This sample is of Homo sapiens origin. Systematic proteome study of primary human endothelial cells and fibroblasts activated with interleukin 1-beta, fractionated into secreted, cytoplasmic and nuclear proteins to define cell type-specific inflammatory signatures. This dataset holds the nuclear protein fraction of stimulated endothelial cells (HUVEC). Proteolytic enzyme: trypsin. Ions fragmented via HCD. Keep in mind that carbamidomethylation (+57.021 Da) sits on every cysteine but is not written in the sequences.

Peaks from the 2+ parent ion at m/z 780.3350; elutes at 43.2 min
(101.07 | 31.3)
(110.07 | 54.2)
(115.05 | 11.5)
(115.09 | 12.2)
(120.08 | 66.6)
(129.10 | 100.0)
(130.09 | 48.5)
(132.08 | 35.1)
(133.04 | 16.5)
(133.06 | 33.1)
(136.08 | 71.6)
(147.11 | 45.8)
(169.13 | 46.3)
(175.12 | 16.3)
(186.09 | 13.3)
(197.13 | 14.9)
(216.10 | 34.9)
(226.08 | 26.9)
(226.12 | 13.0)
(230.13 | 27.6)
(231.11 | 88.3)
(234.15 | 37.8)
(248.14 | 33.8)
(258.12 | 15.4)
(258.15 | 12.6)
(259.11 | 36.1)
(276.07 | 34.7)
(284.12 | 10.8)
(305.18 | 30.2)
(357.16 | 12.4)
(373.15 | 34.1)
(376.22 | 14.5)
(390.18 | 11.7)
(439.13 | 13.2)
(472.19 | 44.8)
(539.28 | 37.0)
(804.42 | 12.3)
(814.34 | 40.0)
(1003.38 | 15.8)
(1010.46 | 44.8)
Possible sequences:
#1 QFNCPVCDYAASK [secure]
Mods: only the fixed ones; Monoisotopic mass: 1558.6544 Da; Error: +0.6 ppm; Bond coverage: 8 of 12; Protein's organism: Homo sapiens; Neutral mass: 1558.655 Da; Residues whose order the peaks leave open: Q1-N3, P5-V6, C7-D8
Peak assignments:
101.07,a1
120.08,immonium F
129.10,y1-18
130.09,y1-17
133.04,immonium C(cam)
136.08,immonium Y
147.11,y1
169.13,internal PV-28
197.13,internal PV
234.15,y2
248.14,a2
258.12,b2-18
259.11,b2-17
276.07,internal CD
305.18,y3
357.16,internal CPV
373.15,b3-17
376.22,y4
390.18,b3
439.13,internal CDY
472.19,internal PVCD
539.28,y5
814.34,y7
1003.38,b8-18
1010.46,y9